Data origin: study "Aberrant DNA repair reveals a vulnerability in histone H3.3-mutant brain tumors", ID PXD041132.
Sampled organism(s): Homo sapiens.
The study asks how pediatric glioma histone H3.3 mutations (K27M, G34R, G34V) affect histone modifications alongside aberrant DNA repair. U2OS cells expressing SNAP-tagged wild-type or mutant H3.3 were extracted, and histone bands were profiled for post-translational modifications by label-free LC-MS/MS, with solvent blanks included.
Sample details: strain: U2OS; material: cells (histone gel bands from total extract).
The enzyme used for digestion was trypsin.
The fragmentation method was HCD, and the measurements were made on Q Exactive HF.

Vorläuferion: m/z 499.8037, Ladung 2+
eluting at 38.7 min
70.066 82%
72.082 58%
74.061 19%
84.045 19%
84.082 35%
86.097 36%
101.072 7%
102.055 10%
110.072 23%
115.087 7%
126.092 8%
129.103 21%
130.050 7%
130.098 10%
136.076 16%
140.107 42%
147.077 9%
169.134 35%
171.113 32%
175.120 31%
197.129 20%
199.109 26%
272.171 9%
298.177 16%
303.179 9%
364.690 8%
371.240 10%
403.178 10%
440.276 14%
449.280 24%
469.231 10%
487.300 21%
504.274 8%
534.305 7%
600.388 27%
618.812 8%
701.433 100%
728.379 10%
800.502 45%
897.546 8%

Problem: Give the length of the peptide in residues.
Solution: A total of 8 residues.

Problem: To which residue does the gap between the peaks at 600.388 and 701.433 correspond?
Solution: The distance between the peaks is 101.045, which fits the residue mass of threonine (T), 101.048.

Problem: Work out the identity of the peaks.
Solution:
  70.066 imm P
  72.082 imm V
  74.061 a1
  84.045 imm Q-NH3
  86.097 imm L/I
  101.072 imm Q
  169.134 PV-CO internal
  171.113 a2
  175.120 y1
  197.129 PV internal
  199.109 b2
  298.177 b3
  303.179 y2
  440.276 y7-H2O^2+
  449.280 y7^2+
  487.300 y3
  600.388 y4
  701.433 y5
  800.502 y6
  897.546 y7

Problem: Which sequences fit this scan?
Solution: TPVTLK[+56.0262]QR (confidence 90%)

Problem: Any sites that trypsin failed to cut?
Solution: Missed cleavages: none.

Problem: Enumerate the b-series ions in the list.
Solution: b2 and b3.

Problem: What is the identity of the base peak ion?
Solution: m/z 701.433, ion y5, the last 5 residues (TLKQR), charge 1+.